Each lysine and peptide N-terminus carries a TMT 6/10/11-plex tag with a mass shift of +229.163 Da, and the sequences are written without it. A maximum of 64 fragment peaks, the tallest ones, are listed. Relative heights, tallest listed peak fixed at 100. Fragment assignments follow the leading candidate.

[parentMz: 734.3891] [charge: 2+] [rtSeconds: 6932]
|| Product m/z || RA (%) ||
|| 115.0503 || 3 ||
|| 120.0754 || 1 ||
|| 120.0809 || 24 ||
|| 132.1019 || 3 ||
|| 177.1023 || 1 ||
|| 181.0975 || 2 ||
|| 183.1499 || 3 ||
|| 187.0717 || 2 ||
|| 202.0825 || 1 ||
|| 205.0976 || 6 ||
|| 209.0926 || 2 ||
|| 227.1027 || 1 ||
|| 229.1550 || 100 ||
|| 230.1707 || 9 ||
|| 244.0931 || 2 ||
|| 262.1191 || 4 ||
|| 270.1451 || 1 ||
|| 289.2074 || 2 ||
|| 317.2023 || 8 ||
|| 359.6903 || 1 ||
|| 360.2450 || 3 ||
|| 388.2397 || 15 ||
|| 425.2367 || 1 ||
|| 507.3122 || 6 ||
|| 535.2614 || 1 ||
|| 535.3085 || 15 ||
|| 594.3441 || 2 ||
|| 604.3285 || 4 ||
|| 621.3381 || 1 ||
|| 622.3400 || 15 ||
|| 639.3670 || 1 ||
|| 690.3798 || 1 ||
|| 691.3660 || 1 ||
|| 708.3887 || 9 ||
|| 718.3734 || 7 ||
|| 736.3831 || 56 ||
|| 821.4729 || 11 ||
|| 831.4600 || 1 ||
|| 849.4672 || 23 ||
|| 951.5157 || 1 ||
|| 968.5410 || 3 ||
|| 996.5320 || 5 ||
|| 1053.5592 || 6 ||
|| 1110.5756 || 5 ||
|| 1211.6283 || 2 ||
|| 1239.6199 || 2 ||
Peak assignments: y1 +L 132.1019 | y2 +P 229.1550 | b1 +S 317.2023 | b2 +A 388.2397 | b3 +F 535.3085 | b4 +S 622.3400 | b5 +N 736.3831 | b6 +L 849.4672 | b7 +F 996.5320 | b8 +G 1053.5592 | b9 +G 1110.5756 | b10 +E 1239.6199 | b4-H2O 604.3285 | b5-H2O 718.3734 | b6-H2O 831.4600 | a1 289.2074 | a2 360.2450 | a3 507.3122 | a4 594.3441 | a5 708.3887 | a6 821.4729 | a7 968.5410 | a10 1211.6283 | int GG 115.0503 | int FG-CO 177.1023 | int GE 187.0717 | int SN 202.0825 | int FG 205.0976 | int EP-H2O 209.0926 | int EP 227.1027 | int GGE 244.0931 | int FGG 262.1191 | F immonium 120.0809 | intact tag 230.1707
Candidate: SAFSNLFGGEPL
ID confidence: 99%
Also possible: none
Modifications: only the fixed ones; Elemental formula: C65[13C]4H103N14[15N]O20; Theoretical neutral mass: 1466.7608 Da; Intensity explained: 95%; Organism: Homo sapiens; Measured neutral mass: 1466.764 Da; Cleavage: one end was not made by the enzyme; Order taken from the database: none

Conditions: The sample derives from Homo sapiens. The study asks how homozygous knockout of HBB in the human erythroid progenitor cell line HUDEP2 leads to up-regulation of HBG1/2 (fetal globin). Wild-type and HBB-knockout cells (three biological replicates each) were compared by ATAC-seq, RNA-seq, TMT-labelled proteomics and TiO2-enriched phosphoproteomics. The digest was prepared with trypsin. Which instrument and fragmentation? LTQ Orbitrap and HCD.